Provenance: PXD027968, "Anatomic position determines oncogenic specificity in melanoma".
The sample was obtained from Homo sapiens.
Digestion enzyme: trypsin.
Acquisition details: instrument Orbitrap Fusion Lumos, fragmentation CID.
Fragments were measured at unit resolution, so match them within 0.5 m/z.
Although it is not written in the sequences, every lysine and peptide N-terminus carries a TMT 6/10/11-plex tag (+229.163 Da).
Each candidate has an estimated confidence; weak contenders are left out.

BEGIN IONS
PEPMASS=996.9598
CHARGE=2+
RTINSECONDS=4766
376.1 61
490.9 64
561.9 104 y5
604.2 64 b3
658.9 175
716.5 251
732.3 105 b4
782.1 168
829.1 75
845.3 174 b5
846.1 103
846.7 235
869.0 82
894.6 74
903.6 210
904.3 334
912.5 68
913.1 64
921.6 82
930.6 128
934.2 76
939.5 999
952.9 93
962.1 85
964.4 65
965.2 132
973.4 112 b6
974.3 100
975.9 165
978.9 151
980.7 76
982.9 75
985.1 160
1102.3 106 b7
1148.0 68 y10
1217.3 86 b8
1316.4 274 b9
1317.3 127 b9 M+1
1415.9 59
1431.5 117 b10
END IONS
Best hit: M[+15.9949]VQQLQEDVDMEDAP - 0.99
Elemental formula: C79[13C]4H134N19[15N]O32S2; Precursor error: +1.6 ppm; Explained intensity: 23%; From protein: Probable ribosome biogenesis protein RLP24 (RSL24D1, Q9UHA3); Position in protein: 149-163